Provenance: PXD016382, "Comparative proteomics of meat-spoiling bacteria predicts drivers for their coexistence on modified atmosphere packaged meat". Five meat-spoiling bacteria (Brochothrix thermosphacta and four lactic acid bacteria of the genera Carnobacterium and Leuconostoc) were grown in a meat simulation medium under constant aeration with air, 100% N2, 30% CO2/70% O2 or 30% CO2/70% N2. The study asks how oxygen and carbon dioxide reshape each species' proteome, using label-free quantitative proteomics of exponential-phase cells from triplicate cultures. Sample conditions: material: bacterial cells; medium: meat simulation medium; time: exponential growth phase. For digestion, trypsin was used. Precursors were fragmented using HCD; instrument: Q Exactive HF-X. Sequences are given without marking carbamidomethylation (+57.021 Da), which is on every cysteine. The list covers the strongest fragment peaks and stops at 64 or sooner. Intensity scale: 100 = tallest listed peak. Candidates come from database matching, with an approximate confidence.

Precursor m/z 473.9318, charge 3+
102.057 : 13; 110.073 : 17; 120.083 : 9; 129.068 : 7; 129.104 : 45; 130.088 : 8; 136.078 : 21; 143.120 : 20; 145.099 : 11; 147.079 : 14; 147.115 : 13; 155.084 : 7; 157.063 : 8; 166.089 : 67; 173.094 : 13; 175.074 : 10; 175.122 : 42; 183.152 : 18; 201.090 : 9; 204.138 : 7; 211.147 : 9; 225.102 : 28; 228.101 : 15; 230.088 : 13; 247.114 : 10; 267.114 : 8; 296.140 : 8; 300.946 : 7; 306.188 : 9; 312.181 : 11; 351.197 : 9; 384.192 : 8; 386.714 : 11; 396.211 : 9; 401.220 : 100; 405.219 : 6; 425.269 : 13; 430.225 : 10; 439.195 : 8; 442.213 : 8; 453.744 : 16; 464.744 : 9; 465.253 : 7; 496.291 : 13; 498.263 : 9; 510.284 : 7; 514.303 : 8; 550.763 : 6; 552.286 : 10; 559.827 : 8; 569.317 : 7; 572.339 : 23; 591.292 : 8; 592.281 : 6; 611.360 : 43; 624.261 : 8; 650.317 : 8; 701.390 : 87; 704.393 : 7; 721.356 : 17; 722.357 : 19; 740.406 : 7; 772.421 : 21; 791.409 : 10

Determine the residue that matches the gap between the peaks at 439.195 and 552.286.
The residue mass of leucine or isoleucine (L/I) is 113.084, which matches the gap of 113.091.

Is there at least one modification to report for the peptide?
Negative.

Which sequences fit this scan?
ATEHLKEPLPER, almost certain

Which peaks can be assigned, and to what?
102.06 → imm E
110.07 → imm H
145.10 → a2
155.08 → b2-H2O
173.09 → b2
175.12 → y1
384.19 → y3-NH3
396.21 → b7-H2O++
401.22 → y3
405.22 → b7++
439.20 → b4
453.74 → b8++
496.29 → y4-H2O
510.28 → b9++
514.30 → y4
552.29 → b5
559.83 → y9++
611.36 → y5
740.41 → y6
791.41 → b7-H2O

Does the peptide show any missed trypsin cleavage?
1 (after K6).

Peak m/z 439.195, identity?
The peak at m/z 439.195 is assigned to b4, which represents the first 4 residues (ATEH), charge 1+.